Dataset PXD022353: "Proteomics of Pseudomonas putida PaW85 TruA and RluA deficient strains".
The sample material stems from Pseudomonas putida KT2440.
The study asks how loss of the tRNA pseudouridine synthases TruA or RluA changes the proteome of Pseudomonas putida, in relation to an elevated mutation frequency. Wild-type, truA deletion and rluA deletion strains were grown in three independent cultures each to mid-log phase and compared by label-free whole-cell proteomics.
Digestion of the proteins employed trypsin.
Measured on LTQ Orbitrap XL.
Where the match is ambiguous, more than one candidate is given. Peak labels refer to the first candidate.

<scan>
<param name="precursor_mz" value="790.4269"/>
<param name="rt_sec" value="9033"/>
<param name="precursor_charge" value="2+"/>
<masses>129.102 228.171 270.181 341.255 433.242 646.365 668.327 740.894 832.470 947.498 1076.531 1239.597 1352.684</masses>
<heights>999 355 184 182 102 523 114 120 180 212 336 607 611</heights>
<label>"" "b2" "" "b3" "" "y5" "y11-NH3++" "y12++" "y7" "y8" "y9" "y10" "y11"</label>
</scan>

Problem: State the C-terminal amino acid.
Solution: Residue: arginine (R).

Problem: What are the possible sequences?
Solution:
1. VKLYEDSVPLFNR: 0.99